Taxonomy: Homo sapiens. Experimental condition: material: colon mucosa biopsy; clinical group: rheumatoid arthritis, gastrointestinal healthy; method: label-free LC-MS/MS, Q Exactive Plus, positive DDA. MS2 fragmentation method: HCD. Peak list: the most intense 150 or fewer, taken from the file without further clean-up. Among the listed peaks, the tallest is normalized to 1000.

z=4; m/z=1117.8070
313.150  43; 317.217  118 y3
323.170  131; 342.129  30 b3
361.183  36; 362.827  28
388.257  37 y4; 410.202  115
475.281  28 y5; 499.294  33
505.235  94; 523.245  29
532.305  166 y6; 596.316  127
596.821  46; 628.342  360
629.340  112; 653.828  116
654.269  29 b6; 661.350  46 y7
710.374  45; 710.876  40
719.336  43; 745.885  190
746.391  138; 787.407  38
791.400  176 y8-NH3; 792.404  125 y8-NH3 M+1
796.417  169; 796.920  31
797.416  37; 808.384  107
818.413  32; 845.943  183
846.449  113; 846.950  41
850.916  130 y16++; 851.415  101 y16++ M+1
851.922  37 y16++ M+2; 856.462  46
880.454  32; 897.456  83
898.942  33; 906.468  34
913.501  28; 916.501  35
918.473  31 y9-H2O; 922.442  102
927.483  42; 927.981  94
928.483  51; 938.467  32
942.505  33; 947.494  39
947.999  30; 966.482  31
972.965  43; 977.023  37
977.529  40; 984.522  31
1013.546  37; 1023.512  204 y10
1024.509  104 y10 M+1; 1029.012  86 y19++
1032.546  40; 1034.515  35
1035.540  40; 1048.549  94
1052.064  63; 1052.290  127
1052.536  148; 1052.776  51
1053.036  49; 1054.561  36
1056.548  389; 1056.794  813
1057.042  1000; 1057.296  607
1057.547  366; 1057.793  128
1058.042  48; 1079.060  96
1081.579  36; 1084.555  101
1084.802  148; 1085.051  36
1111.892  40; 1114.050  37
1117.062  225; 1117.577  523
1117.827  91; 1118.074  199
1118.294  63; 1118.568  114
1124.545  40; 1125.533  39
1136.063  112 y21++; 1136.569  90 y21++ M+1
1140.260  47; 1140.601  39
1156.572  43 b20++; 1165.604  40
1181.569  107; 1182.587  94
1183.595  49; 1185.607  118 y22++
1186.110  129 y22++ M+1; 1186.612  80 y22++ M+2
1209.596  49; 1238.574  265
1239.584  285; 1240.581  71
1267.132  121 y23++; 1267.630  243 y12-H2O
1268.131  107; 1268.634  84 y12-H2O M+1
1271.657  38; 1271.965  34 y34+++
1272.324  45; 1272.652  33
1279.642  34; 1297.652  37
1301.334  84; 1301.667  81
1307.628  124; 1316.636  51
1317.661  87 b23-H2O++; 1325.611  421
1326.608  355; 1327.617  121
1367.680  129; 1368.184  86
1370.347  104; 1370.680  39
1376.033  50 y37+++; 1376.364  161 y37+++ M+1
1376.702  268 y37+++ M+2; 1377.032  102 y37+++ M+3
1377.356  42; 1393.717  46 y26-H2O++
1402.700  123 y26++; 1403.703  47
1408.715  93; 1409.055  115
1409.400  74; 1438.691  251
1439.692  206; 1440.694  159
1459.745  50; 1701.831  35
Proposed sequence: DEPPQSPWDRVKDLATVYVDVLKDSGRDYVSQFEGSALGK as its M+1 isotope (probable, 90%)
Modifications: none
Chemical formula: C198H304N52O66
Bonds covered: 15 of 39
From protein: Apolipoprotein A-I (APOA1, P02647)
Species: Homo sapiens
Measured neutral mass: 4467.199 Da (M+1 peak)